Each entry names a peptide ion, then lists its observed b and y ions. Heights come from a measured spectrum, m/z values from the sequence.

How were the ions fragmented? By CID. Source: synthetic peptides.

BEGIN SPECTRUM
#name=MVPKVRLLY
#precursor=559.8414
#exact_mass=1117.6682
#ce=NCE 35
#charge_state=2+
182.081	0.004 <y1>;
231.116	0.028 <b2>;
278.170	0.001 <b5^2>;
295.165	0.002 <y2>;
328.169	0.001 <b3>;
332.213	0.001 <y5^2>;
356.220	0.001 <b6^2>;
396.261	0.005 <y6^2>;
408.249	0.001 <y3>;
412.762	0.002 <b7^2>;
444.787	1.000 <y7^2>;
456.264	0.001 <b4>;
469.304	0.011 <b8^2>;
494.321	0.015 <y8^2>;
555.332	0.001 <b5>;
564.350	0.005 <y4>;
663.419	0.046 <y5>;
711.433	0.002 <b6>;
791.514	0.010 <y6>;
824.518	0.002 <b7>;
888.567	0.141 <y7>;
937.602	0.002 <b8>;
987.635	0.001 <y8>
END SPECTRUM

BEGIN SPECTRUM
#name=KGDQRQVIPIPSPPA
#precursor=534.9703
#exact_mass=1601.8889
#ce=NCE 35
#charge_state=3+
187.108	0.101 <y2>;
215.108	0.001 <b4^2>;
284.160	0.442 <y3>;
293.159	0.001 <b5^2>;
301.151	0.008 <b3>;
357.188	0.001 <b6^2>;
371.193	0.010 <y4>;
406.722	0.005 <b7^2>;
429.209	0.002 <b4>;
463.264	0.098 <b8^2>;
468.245	0.071 <y5>;
511.791	0.012 <b9^2>;
568.333	0.217 <b10^2>;
581.329	0.002 <y6>;
585.310	0.001 <b5>;
587.851	0.001 <y11^2>;
616.859	0.021 <b11^2>;
651.880	0.103 <y12^2>;
660.375	1.000 <b12^2>;
678.382	0.026 <y7>;
708.902	0.183 <b13^2>;
709.394	0.183 <y13^2>;
713.369	0.001 <b6>;
737.904	0.011 <y14^2>;
757.428	0.008 <b14^2>;
791.466	0.001 <y8>;
812.437	0.002 <b7>;
890.535	0.001 <y9>;
925.521	0.003 <b8>;
1018.593	0.001 <y10>;
1135.658	0.001 <b10>;
1232.711	0.001 <b11>
END SPECTRUM

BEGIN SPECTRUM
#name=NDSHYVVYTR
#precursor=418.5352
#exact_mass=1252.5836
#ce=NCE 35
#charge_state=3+
175.119	0.044 <y1>;
220.119	0.179 <y3^2>;
230.077	0.009 <b2>;
269.653	0.174 <y4^2>;
276.167	0.150 <y2>;
309.119	0.025 <b5^2>;
317.109	0.007 <b3>;
319.187	0.105 <y5^2>;
358.654	0.068 <b6^2>;
408.188	0.093 <b7^2>;
439.230	1.000 <y3>;
454.168	0.130 <b4>;
469.248	0.026 <y7^2>;
489.719	0.021 <b8^2>;
512.764	0.609 <y8^2>;
538.298	0.384 <y4>;
540.243	0.021 <b9^2>;
570.278	0.829 <y9^2>;
617.231	0.052 <b5>;
637.367	0.545 <y5>;
716.300	0.035 <b6>;
800.430	0.012 <y6>;
815.368	0.010 <b7>;
937.489	0.001 <y7>
END SPECTRUM

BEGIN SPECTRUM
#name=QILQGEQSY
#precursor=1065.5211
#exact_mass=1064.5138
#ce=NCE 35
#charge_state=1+
355.234	0.048 <b3>;
397.172	0.066 <y3>;
483.293	0.109 <b4>;
526.214	0.015 <y4>;
540.314	0.036 <b5>;
583.236	0.086 <y5>;
669.357	0.294 <b6>;
711.294	0.523 <y6>;
797.415	0.384 <b7>;
824.378	1.000 <y7>;
884.447	0.493 <b8>;
937.463	0.020 <y8>
END SPECTRUM

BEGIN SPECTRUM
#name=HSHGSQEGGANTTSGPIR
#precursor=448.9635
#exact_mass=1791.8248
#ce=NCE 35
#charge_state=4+
169.408	0.005 <b5^3>;
175.119	0.016 <y1>;
193.132	0.031 <y3^2>;
210.093	0.002 <b4^2>;
221.642	0.026 <y4^2>;
225.098	0.005 <b2>;
253.609	0.019 <b5^2>;
255.109	0.003 <b7^3>;
265.158	0.087 <y5^2>;
274.116	0.002 <b8^3>;
288.203	0.019 <y2>;
293.123	0.010 <b9^3>;
315.682	0.060 <y6^2>;
316.802	0.010 <b10^3>;
317.638	0.032 <b6^2>;
354.816	0.018 <b11^3>;
362.157	0.020 <b3>;
366.206	0.034 <y7^2>;
382.160	0.145 <b7^2>;
385.256	0.137 <y3>;
388.499	0.183 <b12^3>;
410.670	0.256 <b8^2>;
419.179	0.035 <b4>;
422.182	0.807 <b13^3>;
439.181	0.210 <b9^2>;
442.277	0.327 <y4>;
470.199	0.027 <b15^3>;
474.700	0.037 <b10^2>;
487.257	0.013 <y10^2>;
502.550	0.004 <b16^3>;
506.211	0.019 <b5>;
515.767	0.015 <y11^2>;
523.585	0.029 <y16^3>;
529.309	1.000 <y5>;
531.721	0.128 <b11^2>;
540.245	0.018 <b17^3>;
552.596	0.020 <y17^3>;
580.289	0.020 <y12^2>;
582.245	0.147 <b12^2>;
630.357	0.069 <y6>;
632.769	0.117 <b13^2>;
644.318	0.002 <y13^2>;
676.285	0.016 <b14^2>;
687.834	0.003 <y14^2>;
704.795	0.008 <b15^2>;
716.345	0.001 <y15^2>;
731.405	0.002 <y7>;
753.322	0.001 <b16^2>;
763.312	0.002 <b7>;
784.874	0.002 <y16^2>;
828.390	0.002 <y17^2>;
845.448	0.001 <y8>;
877.355	0.001 <b9>;
948.392	0.001 <b10>;
973.506	0.001 <y10>
END SPECTRUM

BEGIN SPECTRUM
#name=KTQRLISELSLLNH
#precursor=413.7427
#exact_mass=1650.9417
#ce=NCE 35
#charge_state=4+
156.077	0.263 <y1>;
172.108	0.004 <b4^3>;
192.106	0.052 <y3^2>;
209.803	0.006 <b5^3>;
230.150	0.009 <b2>;
247.497	0.012 <b6^3>;
248.648	0.356 <y4^2>;
257.658	0.017 <b4^2>;
270.120	0.141 <y2>;
276.508	0.050 <b7^3>;
292.164	0.344 <y5^2>;
314.200	0.060 <b5^2>;
319.522	0.029 <b8^3>;
348.706	0.080 <y6^2>;
357.217	0.206 <b9^3>;
358.208	0.020 <b3>;
383.204	1.000 <y3>;
386.228	0.770 <b10^3>;
413.227	0.002 <y7^2>;
414.259	0.005 <b7^2>;
423.922	0.177 <b11^3>;
432.254	0.039 <y11^3>;
461.617	0.162 <b12^3>;
474.940	0.025 <y12^3>;
478.780	0.607 <b8^2>;
496.288	0.473 <y4>;
499.631	0.029 <b13^3>;
508.623	0.050 <y13^3>;
513.285	0.130 <y9^2>;
514.310	0.162 <b4>;
535.322	0.740 <b9^2>;
569.827	0.737 <y10^2>;
578.838	0.712 <b10^2>;
583.320	0.259 <y5>;
627.394	0.066 <b5>;
635.380	0.148 <b11^2>;
696.404	0.031 <y6>;
740.478	0.008 <b6>;
748.943	0.002 <b13^2>;
762.431	0.002 <y13^2>;
825.446	0.001 <y7>;
827.510	0.002 <b7>;
956.552	0.001 <b8>
END SPECTRUM

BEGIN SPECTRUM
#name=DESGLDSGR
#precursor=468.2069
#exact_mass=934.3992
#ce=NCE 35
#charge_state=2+
175.119	0.024 <y1>;
232.140	0.051 <y2>;
245.077	0.382 <b2>;
302.656	0.010 <y6^2>;
319.172	0.166 <y3>;
332.109	0.157 <b3>;
346.172	0.050 <y7^2>;
389.130	0.142 <b4>;
410.693	0.050 <y8^2>;
434.199	0.576 <y4>;
502.214	0.203 <b5>;
547.283	0.170 <y5>;
604.305	0.381 <y6>;
617.241	0.247 <b6>;
691.337	1.000 <y7>;
704.273	0.026 <b7>;
761.295	0.012 <b8>;
820.380	0.008 <y8>
END SPECTRUM